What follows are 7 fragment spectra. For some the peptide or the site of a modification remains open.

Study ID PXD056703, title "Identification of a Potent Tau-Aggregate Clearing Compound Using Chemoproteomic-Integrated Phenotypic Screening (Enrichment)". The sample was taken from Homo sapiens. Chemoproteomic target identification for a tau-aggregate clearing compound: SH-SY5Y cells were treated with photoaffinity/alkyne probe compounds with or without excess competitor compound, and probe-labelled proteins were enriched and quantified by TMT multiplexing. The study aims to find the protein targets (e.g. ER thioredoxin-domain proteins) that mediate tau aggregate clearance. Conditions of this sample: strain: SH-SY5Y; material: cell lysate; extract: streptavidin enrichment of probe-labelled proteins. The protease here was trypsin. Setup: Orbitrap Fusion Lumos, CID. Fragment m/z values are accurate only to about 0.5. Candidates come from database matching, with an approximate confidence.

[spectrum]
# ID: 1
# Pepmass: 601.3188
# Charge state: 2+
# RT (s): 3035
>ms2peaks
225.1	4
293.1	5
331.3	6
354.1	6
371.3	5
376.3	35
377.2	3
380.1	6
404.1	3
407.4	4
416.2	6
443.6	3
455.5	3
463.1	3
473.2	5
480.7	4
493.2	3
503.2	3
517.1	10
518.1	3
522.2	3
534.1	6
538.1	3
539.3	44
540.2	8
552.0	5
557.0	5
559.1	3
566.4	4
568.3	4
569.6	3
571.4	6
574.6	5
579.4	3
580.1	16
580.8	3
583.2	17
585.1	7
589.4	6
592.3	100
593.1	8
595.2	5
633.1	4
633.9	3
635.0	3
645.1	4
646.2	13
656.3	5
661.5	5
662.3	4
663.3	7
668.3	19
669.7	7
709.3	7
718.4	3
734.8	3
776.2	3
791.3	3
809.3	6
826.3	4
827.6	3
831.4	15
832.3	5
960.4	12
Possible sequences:
#1 QIEYEYK(+229.16)	0.98
Precursor mass error: +0.1 ppm | Residues whose order the peaks leave open: Q1-I2
Marked peaks: 225.1 (b2-NH3), 354.1 (b3-NH3), 371.3 (b3), 376.3 (y1), 377.2 (y1 iso1), 517.1 (b4-NH3), 518.1 (b4-NH3 iso1), 522.2 (y2-NH3), 539.3 (y2), 540.2 (y2 iso1), 592.3 (p-H2O²⁺), 646.2 (b5-NH3), 663.3 (b5), 668.3 (y3), 809.3 (b6-NH3), 826.3 (b6), 831.4 (y4), 832.3 (y4 iso1), 960.4 (y5)

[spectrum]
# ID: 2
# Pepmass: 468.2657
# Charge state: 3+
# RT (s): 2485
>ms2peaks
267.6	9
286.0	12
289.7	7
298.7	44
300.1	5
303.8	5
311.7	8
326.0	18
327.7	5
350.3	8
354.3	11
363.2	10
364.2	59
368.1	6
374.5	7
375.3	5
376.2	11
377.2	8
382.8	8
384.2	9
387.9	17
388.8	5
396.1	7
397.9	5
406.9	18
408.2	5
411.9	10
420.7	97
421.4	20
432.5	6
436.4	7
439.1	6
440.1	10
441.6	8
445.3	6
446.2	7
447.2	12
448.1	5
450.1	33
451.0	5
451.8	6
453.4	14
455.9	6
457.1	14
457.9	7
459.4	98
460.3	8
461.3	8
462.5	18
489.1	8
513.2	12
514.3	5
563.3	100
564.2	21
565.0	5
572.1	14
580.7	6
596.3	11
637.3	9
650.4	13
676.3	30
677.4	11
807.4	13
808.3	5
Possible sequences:
#1 TK(+229.16)HMLPSGFR	0.95
Precursor mass error: -0.1 ppm | Residues whose order the peaks leave open: T1-K2, P6-R10
Marked peaks: 298.7 (b3²⁺), 364.2 (b4²⁺), 420.7 (b5²⁺), 459.4 (b2), 460.3 (b2 iso1), 462.5 (p-H2O³⁺), 563.3 (y5), 564.2 (y5 iso1), 596.3 (b3), 676.3 (y6), 677.4 (y6 iso1), 807.4 (y7), 808.3 (y7 iso1)

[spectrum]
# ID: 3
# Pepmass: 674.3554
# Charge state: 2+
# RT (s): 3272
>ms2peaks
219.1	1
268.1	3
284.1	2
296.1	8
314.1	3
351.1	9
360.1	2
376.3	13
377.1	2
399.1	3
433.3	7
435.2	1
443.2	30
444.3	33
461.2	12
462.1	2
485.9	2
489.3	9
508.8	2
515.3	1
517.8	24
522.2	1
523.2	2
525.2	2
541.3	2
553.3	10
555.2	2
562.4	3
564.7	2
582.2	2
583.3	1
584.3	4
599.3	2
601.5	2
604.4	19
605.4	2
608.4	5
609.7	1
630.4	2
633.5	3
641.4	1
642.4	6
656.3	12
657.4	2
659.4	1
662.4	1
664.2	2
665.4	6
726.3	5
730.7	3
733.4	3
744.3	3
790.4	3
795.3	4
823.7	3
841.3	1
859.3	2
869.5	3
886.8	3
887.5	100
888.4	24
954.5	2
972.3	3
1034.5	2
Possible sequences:
#1 ELAM(+15.99)PGEDLK(+229.16)	0.99
Precursor mass error: +0.6 ppm | Residues whose order the peaks leave open: E1-L2
Marked peaks: 296.1 (b3-H2O), 314.1 (b3), 376.3 (y1), 377.1 (y1 iso1), 433.3 (a4), 443.2 (b4-H2O), 444.3 (y6²⁺), 461.2 (b4), 462.1 (b4 iso1), 489.3 (y2), 517.8 (y7²⁺), 553.3 (y8²⁺), 604.4 (y3), 605.4 (y3 iso1), 665.4 (p-H2O²⁺), 726.3 (b7-H2O), 733.4 (y4), 744.3 (b7), 790.4 (y5), 859.3 (b8), 869.5 (y6-H2O), 887.5 (y6), 888.4 (y6 iso1), 954.5 (b9-H2O), 972.3 (b9)

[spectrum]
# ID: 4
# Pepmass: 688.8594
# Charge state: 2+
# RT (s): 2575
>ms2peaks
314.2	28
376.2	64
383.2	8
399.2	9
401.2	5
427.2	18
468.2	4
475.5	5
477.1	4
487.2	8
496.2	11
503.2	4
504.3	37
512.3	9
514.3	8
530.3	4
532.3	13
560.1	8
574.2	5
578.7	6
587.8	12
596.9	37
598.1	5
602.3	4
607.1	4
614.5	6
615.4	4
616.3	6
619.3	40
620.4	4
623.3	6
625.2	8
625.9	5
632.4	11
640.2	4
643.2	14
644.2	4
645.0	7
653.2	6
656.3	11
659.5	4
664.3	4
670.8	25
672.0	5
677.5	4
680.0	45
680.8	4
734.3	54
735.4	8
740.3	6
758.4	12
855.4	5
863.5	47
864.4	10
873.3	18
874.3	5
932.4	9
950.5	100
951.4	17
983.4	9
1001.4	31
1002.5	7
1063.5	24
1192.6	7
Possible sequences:
#1 IAELSEDDQK(+229.16)	0.99
Precursor mass error: +0.6 ppm | Residues whose order the peaks leave open: none
Marked peaks: 314.2 (b3), 376.2 (y1), 399.2 (a4), 427.2 (b4), 487.2 (y2-NH3), 496.2 (b5-H2O), 504.3 (y2), 514.3 (b5), 532.3 (y7²⁺), 587.8 (y8-H2O²⁺), 596.9 (y8²⁺), 602.3 (y3-NH3), 619.3 (y3), 620.4 (y3 iso1), 632.4 (y9²⁺), 643.2 (b6), 644.2 (b6 iso1), 680.0 (p-H2O²⁺), 734.3 (y4), 735.4 (y4 iso1), 740.3 (b7-H2O), 758.4 (b7), 855.4 (b8-H2O), 863.5 (y5), 864.4 (y5 iso1), 873.3 (b8), 874.3 (b8 iso1), 932.4 (y6-H2O), 950.5 (y6), 951.4 (y6 iso1), 983.4 (b9-H2O), 1001.4 (b9), 1002.5 (b9 iso1), 1063.5 (y7), 1192.6 (y8)

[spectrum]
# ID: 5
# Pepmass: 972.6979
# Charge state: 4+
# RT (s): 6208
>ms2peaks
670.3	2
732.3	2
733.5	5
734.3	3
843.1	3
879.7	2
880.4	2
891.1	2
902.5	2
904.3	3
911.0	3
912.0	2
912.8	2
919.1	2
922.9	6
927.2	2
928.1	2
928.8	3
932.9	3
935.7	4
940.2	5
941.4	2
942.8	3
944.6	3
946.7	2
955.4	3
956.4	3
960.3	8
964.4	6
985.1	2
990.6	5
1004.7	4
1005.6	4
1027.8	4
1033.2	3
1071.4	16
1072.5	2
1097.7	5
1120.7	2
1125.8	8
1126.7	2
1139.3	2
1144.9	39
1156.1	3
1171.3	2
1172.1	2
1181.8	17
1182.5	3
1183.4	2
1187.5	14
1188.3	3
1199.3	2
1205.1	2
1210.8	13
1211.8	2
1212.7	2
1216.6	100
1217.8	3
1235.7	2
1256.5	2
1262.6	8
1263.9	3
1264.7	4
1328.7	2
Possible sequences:
#1 NQSQGYNQWQQGQFWGQK(+229.16)PWSQHYHQGYY	0.65
Marked peaks: 960.3 (b16-H2O²⁺), 1182.5 (y9), 1183.4 (y9 iso1)

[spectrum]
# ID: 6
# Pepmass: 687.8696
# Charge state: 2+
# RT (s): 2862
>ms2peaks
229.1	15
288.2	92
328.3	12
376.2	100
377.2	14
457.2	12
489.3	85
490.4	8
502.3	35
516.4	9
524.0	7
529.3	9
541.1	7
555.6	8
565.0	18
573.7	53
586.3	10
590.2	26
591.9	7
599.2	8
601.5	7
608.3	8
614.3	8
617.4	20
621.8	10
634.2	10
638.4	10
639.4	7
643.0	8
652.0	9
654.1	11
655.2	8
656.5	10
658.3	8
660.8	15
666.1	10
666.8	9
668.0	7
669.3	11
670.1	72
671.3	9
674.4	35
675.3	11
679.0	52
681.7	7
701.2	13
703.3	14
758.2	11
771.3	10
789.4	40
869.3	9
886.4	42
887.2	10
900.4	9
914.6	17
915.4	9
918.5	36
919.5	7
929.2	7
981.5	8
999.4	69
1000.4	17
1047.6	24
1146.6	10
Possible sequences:
#1 VEVEEDGQLK(+229.16)	0.99
Precursor mass error: +0.4 ppm | Residues whose order the peaks leave open: none
Marked peaks: 229.1 (b2), 328.3 (b3), 376.2 (y1), 377.2 (y1 iso1), 457.2 (b4), 489.3 (y2), 490.4 (y2 iso1), 573.7 (y8²⁺), 586.3 (b5), 617.4 (y3), 638.4 (y9²⁺), 656.5 (y4-H2O), 674.4 (y4), 675.3 (y4 iso1), 679.0 (p-H2O²⁺), 701.2 (b6), 758.2 (b7), 789.4 (y5), 869.3 (b8-NH3), 886.4 (b8), 887.2 (b8 iso1), 918.5 (y6), 919.5 (y6 iso1), 981.5 (b9-H2O), 999.4 (b9), 1000.4 (b9 iso1), 1047.6 (y7), 1146.6 (y8)

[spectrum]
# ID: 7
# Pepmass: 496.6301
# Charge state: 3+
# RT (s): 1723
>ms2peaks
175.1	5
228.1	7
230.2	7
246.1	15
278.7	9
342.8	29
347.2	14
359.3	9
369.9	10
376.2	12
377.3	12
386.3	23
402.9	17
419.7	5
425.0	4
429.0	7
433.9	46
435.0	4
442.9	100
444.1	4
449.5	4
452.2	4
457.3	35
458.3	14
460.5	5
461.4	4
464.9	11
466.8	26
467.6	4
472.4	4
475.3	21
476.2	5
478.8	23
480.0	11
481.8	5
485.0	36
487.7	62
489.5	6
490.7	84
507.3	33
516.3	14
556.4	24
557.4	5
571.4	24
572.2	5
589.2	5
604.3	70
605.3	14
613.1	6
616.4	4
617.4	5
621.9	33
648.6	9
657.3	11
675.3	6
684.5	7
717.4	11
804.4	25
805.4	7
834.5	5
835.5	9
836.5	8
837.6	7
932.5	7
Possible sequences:
#1 K(+229.16)VVQSLEQTAR	0.98
Precursor mass error: +1.0 ppm | Residues whose order the peaks leave open: K1-V2
Marked peaks: 175.1 (y1), 228.1 (y2-H2O), 246.1 (y2), 278.7 (b3²⁺), 342.8 (b4²⁺), 347.2 (y3), 359.3 (y6²⁺), 386.3 (b5²⁺), 402.9 (y7²⁺), 433.9 (b6-H2O²⁺), 442.9 (b6²⁺), 457.3 (b2), 466.8 (y8²⁺), 475.3 (y4), 476.2 (y4 iso1), 490.7 (p-H2O³⁺), 507.3 (b7²⁺), 516.3 (y9²⁺), 556.4 (b3), 557.4 (b3 iso1), 571.4 (b8²⁺), 604.3 (y5), 605.3 (y5 iso1), 621.9 (b9²⁺), 648.6 (b10-H2O²⁺), 657.3 (b10²⁺), 684.5 (b4), 717.4 (y6), 804.4 (y7), 805.4 (y7 iso1), 932.5 (y8)